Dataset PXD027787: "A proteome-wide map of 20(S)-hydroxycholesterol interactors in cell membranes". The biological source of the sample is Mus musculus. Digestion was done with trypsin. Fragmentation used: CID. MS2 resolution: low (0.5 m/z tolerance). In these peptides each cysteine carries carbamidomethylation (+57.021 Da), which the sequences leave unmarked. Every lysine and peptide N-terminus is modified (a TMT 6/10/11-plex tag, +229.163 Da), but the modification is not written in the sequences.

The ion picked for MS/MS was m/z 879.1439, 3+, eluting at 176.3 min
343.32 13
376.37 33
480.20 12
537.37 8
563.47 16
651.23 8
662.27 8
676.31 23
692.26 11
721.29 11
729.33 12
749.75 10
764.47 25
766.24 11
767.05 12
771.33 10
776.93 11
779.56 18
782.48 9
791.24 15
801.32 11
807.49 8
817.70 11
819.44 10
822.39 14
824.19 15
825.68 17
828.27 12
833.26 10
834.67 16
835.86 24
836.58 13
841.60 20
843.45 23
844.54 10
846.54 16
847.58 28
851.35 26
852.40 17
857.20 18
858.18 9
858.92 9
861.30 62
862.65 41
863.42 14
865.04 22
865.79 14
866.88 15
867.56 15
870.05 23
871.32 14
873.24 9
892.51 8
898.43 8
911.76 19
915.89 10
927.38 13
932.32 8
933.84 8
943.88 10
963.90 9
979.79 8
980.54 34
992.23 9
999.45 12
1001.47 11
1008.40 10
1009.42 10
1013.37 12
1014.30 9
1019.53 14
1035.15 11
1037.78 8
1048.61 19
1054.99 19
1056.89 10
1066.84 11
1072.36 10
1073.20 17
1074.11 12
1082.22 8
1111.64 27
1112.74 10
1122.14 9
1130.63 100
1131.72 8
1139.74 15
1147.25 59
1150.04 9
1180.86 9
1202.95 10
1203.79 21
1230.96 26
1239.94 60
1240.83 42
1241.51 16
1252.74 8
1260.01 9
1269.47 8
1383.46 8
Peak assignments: 343.32 = b1 | 376.37 = y1 | 676.31 = y4 | 782.48 = b6 | 862.65 = y13 2+ | 898.43 = y6 | 911.76 = b7 | 980.54 = b16 2+ | 1019.53 = y16 2+ | 1037.78 = b17 2+ | 1073.20 = b18 2+ | 1111.64 = y18 2+ | 1130.63 = b19 2+ | 1147.25 = y19 2+ | 1252.74 = b10 | 1383.46 = y10
Sequence: IAIAALEVLEEENLAENADK, carrying a sodium ion in place of a proton (+21.982 Da) at an undetermined site (0.90)
Observed mass: 2634.410 Da